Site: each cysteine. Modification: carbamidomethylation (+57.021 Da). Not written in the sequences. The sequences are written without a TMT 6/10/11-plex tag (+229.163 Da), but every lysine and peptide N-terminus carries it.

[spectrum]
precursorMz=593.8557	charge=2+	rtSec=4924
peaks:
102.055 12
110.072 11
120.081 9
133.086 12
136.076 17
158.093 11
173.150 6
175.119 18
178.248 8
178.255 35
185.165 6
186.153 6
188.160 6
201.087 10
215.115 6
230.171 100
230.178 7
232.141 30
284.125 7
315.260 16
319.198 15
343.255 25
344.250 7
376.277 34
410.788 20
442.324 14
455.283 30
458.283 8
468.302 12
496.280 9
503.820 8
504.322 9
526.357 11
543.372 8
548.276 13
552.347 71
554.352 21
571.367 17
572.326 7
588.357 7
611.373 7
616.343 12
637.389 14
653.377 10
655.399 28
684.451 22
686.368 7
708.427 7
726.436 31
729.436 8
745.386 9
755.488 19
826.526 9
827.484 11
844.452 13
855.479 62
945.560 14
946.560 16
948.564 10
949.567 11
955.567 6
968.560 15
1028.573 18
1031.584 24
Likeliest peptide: LVELAAEGR
Chance of being right: 99%
PTMs: only the fixed ones
Precursor error: +4.1 ppm
Bond coverage: 8 of 8
Protein's organism: Desulfitobacterium hafniense
Precursor neutral mass: 1185.697 Da
Order not shown by the fragments: none
Assignments:
- whole tag, 230.171
- y2, 232.141
- b1, 343.255
- b4, 684.451
- b5, 755.488
- y1, 175.119
- b3, 571.367
- a1, 315.260
- b2, 442.324
- y8, 844.452
- y6, 616.343
- imm. E, 102.055
- y1-17, 158.093
- y7, 745.386
- b6, 826.526
- a3, 543.372
- b7, 955.567
- y2-17, 215.115

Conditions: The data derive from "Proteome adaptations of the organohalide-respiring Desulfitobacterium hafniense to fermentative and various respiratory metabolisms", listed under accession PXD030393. The sample originates from Desulfitobacterium hafniense DCB-2. The sample: strain: DCB-2; material: cells; extract: OFF-Gel peptide fraction; fraction: 02. The peptides come from proteins digested with trypsin. Data were collected with HCD fragmentation on Orbitrap Fusion Lumos.